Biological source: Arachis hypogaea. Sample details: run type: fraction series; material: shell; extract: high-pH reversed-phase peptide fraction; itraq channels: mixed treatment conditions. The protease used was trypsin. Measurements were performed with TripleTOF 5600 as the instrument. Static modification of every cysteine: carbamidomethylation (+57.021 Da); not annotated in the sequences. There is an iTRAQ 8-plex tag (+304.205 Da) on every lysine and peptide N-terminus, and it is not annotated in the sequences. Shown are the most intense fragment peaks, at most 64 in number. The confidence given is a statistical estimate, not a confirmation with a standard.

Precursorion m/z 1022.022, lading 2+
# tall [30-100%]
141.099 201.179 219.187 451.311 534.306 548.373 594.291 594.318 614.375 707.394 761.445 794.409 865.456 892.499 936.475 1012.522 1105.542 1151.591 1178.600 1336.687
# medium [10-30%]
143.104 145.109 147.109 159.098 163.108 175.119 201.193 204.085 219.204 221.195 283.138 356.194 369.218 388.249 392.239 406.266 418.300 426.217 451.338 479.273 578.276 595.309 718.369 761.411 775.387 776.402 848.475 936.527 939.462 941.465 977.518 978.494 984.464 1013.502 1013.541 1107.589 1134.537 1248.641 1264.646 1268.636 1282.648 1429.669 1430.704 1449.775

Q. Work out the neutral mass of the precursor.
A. 2042.029 Da, obtained as 2 × (m/z − 1.00728).

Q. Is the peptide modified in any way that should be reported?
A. None to report.

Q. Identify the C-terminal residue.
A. K, lysine.

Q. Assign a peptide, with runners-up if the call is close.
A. {"SSDLSAASQMFYK": 0.99}

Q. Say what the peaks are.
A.
392.239,b1
451.311,y1
479.273,b2
594.291,b3
614.375,y2
707.394,b4
761.445,y3
776.402,b5-H2O
794.409,b5
865.456,b6
892.499,y4
936.475,b7
1013.541,precursor-NH3++
1107.589,y6
1134.537,b9-NH3
1151.591,b9
1178.600,y7
1282.648,b10
1336.687,y9
1429.669,b11
1449.775,y10